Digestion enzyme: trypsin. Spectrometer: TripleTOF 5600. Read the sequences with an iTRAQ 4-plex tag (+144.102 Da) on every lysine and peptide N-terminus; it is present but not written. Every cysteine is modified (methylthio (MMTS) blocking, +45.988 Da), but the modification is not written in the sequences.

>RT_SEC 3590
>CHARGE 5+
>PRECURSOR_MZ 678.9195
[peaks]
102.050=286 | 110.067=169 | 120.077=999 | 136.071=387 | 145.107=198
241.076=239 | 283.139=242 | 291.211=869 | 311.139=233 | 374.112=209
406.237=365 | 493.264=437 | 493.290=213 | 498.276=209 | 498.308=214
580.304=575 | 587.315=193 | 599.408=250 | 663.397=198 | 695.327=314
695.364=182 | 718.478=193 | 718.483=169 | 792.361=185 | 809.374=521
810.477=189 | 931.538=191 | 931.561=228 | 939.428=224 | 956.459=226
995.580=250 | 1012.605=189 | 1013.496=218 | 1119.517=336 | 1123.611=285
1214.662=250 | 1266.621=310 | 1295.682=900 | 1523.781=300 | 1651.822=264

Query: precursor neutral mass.
It comes to 3389.561 Da, via (m/z − 1.00728) × 5.

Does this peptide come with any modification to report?
Yes, it carries oxidation on M3.

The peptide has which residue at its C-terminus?
It is lysine (K).

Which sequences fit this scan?
1. KVM(+15.99)FANQGDIDEEEDVFYFNDSSDK (prob. 0.99)

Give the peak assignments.
y1 (291.211), y2 (406.237), y3 (493.264), y4 (580.304), y5 (695.327), y6 (809.374), y7 (956.459), y8 (1119.517), b3 (663.397), b4 (810.477), b6(2+) (498.276), b7 (1123.611), b9 (1295.682), b11 (1523.781), y6-17 (792.361), y7-17 (939.428), b3-64 (599.408), b6-64 (931.561), internal FY (311.139), intact tag (145.107)

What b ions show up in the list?
b3, b4, b6, b7, b9 and b11.

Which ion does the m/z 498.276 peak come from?
m/z 498.276 is b6(2+): the first 6 residues (KVMFAN), charge 2+.